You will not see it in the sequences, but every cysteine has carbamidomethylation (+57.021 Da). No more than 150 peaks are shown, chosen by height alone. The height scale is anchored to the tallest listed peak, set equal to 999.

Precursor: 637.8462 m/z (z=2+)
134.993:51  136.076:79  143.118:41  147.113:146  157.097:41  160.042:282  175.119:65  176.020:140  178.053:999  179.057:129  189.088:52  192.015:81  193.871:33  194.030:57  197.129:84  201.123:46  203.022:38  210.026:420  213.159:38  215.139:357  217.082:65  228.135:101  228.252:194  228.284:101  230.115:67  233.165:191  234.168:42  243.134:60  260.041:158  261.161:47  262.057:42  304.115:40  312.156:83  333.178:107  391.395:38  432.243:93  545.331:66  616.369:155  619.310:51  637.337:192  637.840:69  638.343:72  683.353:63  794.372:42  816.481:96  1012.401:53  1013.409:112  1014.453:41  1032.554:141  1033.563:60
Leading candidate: EISESIALVGEK (very high)
Molecular formula: C55H95N13O21; Precursor error: +1.0 ppm; Protein match: ubiquitinyl hydrolase 1 (LOC112460929, A0A6J1QKR6); Protein positions: 32-43; Precursor neutral mass: 1273.678 Da; Order not fixed by the main ion series: E1-I2, S3-E4, S5-I6, G10-E11
Marked peaks:
147.113: y1+
333.178: y3+
432.243: y4+
545.331: y5+
616.369: y6+
816.481: y8+
1032.554: y10+
243.134: b2+
312.156: b3-H2O+
215.139: a2+
304.115: int. SES
1033.563: y10+ isotope

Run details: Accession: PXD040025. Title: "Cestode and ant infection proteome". The sample was prepared from Temnothorax nylanderi. Cleaved with trypsin. Instrument and fragmentation method: Q Exactive HF, HCD.